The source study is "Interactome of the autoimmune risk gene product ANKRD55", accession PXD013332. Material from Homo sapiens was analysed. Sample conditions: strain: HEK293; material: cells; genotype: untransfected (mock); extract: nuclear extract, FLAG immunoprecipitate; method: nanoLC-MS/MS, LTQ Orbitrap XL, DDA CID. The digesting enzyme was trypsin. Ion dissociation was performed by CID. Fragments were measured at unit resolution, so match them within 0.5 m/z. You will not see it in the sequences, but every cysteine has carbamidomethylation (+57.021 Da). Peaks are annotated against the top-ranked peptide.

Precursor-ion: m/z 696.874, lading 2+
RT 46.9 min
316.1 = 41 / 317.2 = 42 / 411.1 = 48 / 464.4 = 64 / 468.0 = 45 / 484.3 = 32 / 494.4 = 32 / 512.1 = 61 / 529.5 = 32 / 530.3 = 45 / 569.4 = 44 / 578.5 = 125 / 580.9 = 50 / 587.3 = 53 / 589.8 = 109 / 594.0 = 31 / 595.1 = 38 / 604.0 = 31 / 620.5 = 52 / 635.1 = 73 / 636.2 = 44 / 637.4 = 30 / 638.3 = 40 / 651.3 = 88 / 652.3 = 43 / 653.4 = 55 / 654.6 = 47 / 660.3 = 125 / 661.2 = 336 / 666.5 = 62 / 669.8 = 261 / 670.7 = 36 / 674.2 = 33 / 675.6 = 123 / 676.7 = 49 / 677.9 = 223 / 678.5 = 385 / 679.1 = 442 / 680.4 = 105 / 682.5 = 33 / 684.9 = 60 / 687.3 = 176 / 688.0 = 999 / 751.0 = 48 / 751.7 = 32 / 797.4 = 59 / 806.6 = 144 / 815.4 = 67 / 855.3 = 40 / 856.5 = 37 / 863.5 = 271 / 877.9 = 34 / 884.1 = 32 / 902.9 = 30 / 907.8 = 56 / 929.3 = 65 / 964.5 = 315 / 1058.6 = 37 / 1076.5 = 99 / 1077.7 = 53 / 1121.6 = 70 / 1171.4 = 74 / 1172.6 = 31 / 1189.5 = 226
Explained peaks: -
Possible identities: unassigned